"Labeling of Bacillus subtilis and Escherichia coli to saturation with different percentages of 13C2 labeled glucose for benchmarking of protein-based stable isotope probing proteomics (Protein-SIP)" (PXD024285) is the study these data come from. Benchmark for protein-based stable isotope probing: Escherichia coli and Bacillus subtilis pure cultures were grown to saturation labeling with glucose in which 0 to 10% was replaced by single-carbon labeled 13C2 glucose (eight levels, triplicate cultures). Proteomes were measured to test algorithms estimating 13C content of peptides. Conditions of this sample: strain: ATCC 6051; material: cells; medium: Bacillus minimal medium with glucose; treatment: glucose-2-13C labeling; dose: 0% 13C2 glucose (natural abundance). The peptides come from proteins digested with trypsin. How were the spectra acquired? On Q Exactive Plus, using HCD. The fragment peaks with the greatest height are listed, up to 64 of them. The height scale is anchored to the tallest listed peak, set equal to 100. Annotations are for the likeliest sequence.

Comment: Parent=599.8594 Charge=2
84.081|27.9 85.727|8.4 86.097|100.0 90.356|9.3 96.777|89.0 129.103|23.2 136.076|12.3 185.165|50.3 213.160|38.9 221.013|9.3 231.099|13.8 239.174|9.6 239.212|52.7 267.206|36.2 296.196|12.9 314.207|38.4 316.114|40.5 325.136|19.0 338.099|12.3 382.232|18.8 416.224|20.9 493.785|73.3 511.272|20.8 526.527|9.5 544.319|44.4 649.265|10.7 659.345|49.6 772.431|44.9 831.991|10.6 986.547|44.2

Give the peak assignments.
y4 = 416.224 | y5 = 544.319 | y6 = 659.345 | y7 = 772.431 | y9(2+) = 493.785 | b2 = 213.160 | b3 = 314.207 | b3-18 = 296.196 | a2 = 185.165 | immonium K-17 = 84.081 | immonium L/I = 86.097

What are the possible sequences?
IVTLLDKPSGR (99%)